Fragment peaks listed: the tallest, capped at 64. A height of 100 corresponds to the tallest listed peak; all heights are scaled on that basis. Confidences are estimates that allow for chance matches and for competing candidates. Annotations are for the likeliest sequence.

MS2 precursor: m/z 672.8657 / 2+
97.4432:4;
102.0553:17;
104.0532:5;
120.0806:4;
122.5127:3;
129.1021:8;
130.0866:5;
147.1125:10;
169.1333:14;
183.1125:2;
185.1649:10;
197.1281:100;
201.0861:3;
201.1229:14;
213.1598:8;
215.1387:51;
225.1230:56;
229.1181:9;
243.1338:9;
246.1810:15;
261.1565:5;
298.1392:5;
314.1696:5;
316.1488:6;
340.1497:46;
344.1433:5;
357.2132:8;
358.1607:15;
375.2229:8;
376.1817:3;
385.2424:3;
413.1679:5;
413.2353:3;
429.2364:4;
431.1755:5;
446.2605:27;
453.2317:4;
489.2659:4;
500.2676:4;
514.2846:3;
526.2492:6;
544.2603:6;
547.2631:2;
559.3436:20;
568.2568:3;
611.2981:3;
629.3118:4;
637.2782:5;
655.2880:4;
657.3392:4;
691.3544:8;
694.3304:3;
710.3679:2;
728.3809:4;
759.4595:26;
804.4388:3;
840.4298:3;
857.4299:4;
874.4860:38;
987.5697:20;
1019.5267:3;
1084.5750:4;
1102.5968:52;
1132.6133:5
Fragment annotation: 147.1125 y1; 246.1810 y2; 375.2229 y3; 446.2605 y4; 559.3436 y5; 759.4595 y7; 874.4860 y8; 987.5697 y9; 1102.5968 y10; 243.1338 b2; 358.1607 b3; 129.1021 y1-H2O; 130.0866 y1-NH3; 357.2132 y3-H2O; 429.2364 y4-NH3; 225.1230 b2-H2O; 340.1497 b3-H2O; 453.2317 b4-H2O; 568.2568 b5-H2O; 655.2880 b6-H2O; 102.0553 a1; 215.1387 a2; 183.1125 int SI-H2O; 201.0861 int AE; 201.1229 int SI; 229.1181 int LD; 298.1392 int LDS-H2O; 314.1696 int IAE; 316.1488 int LDS; 344.1433 int DLD; 385.2424 int SIIA; 413.2353 int IAEV; 431.1755 int DLDS
Call: [+42.0106]-SLDLDSIIAEVK
Estimated probability: 75%
Observed mass: 1343.717 Da

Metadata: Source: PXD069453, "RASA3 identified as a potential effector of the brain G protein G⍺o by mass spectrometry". Biological source: Mus musculus. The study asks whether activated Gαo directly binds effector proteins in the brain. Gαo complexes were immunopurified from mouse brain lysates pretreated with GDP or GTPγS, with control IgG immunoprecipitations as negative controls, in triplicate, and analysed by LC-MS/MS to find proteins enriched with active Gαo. Recorded for this sample: material: whole brain lysate immunoprecipitate; treatment: anti-Gαo IP, GTPγS; dose: 100 µM nucleotide; extract: gel plug in-gel tryptic digest. Proteins were digested with trypsin. MS/MS on Q Exactive Plus, fragmentation by HCD.